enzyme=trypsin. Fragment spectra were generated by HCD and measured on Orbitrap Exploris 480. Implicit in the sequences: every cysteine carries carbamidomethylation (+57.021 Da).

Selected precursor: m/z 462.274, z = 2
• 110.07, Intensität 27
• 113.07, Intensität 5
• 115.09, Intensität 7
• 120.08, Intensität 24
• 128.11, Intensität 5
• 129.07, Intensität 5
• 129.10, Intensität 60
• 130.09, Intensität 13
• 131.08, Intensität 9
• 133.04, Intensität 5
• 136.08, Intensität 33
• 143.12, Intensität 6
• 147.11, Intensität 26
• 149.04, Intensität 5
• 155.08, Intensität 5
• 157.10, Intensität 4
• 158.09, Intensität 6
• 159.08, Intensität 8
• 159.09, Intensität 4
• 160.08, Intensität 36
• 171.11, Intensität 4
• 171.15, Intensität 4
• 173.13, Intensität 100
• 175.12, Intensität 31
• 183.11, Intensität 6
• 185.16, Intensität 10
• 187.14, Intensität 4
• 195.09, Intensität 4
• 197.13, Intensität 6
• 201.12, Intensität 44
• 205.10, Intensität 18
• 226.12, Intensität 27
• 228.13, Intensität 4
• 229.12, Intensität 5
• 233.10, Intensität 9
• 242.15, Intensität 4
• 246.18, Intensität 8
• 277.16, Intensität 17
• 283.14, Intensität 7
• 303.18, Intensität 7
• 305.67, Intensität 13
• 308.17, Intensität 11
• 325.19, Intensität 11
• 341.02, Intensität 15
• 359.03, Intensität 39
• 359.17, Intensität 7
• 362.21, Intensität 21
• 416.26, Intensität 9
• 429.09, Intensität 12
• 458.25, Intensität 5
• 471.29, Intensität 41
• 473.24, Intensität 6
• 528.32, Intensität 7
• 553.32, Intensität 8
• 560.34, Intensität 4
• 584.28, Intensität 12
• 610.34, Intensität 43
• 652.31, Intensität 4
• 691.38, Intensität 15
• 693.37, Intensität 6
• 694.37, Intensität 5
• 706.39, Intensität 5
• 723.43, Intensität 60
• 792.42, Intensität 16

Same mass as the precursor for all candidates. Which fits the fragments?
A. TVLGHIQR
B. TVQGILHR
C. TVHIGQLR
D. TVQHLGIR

Chosen: A (TVLGHIQR).

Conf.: very strong, 99%
Peaks accounted for: 110.07 -> immonium H; 143.12 -> internal-LG-CO; 158.09 -> y1-NH3; 171.11 -> internal-LG; 173.13 -> a2; 175.12 -> y1; 183.11 -> b2-H2O; 195.09 -> internal-GH; 201.12 -> b2; 242.15 -> internal-IQ; 277.16 -> y4++; 303.18 -> y2; 305.67 -> y5++; 308.17 -> internal-LGH; 362.21 -> y6++; 416.26 -> y3; 553.32 -> y4; 610.34 -> y5; 706.39 -> y6-NH3; 723.43 -> y6